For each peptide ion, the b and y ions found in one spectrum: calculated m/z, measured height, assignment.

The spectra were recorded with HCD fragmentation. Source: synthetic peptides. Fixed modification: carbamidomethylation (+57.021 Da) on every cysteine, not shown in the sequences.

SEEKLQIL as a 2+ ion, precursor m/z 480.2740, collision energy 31
132.102 70 y1
217.082 59 b2
245.186 26 y2
346.124 14 b3
474.219 11 b4
587.304 34 b5
614.424 9 y5
715.362 100 b6
743.466 27 y6
828.446 25 b7

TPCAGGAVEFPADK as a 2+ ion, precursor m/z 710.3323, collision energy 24
147.113 9 y1
199.108 18 b2
262.140 10 y2
333.177 4 y3
359.138 11 b3
430.175 32 b4
430.230 76 y4
487.197 9 b5
544.218 4 b6
577.298 30 y5
611.282 48 y12^2+
615.255 11 b7
659.808 100 y13^2+
706.341 25 y6
714.324 13 b8
805.409 19 y7
843.367 16 b9
876.446 8 y8
933.468 18 y9
990.489 55 y10
1061.526 34 y11
1158.525 3 b12
1221.557 28 y12
1273.552 5 b13

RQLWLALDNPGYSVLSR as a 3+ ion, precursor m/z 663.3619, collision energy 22
175.119 3 y1
262.151 11 y2
285.167 1 b2
292.669 3 b4^2+
349.211 7 b5^2+
362.703 1 y6^2+
375.235 14 y3
384.729 20 b6^2+
398.251 6 b3
439.740 100 y8^2+
441.271 21 b7^2+
474.303 9 y4
496.762 20 y9^2+
498.785 10 b8^2+
554.275 4 y10^2+
555.806 19 b9^2+
561.336 42 y5
584.330 13 b4
604.333 2 b10^2+
610.817 9 y11^2+
632.844 13 b11^2+
646.336 4 y12^2+
697.414 23 b5
714.375 8 b12^2+
724.399 18 y6
757.891 3 b13^2+
768.452 49 b6
781.420 26 y7
795.917 1 y14^2+
807.425 1 b14^2+
863.967 1 b15^2+
878.473 61 y8
881.536 17 b7
992.516 13 y9
996.562 24 b8
1107.543 12 y10
1110.605 40 b9
1220.627 3 y11
1264.680 3 b11

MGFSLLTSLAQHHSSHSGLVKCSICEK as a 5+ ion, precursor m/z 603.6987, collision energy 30
147.113 14 y1
189.069 13 b2
276.155 3 y2
336.138 10 b3
436.186 5 y3
462.717 5 y7^2+
536.254 4 b5
597.305 5 y10^2+
622.630 5 y16^3+
636.302 4 y5
640.820 11 y11^2+
688.995 35 y18^3+
709.350 12 y12^2+
726.690 19 y19^3+
755.700 73 y20^3+
755.877 4 b14^2+
789.383 100 y21^3+
796.333 20 y6
827.078 44 y22^3+
864.911 22 y15^2+
893.783 13 y24^3+
924.428 19 y7
933.441 17 y16^2+
1023.496 12 y8
1032.989 6 y18^2+
1183.571 5 y21^2+

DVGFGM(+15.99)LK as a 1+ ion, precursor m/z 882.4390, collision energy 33
147.113 35 y1
215.103 22 b2
260.197 73 y2
272.124 90 b3
407.232 47 y3
419.193 18 b4
464.254 84 y4
476.214 53 b5
611.322 35 y5
623.249 45 b6
668.344 100 y6
736.333 20 b7
767.412 53 y7

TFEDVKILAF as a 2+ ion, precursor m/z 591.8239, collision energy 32
166.086 100 y1
237.123 37 y2
249.123 74 b2
378.166 7 b3
493.193 23 b4
591.386 19 y5
592.261 11 b5
690.455 10 y6
720.356 6 b6
805.482 17 y7
833.440 30 b7
934.524 35 y8
946.524 13 b8
1017.562 11 b9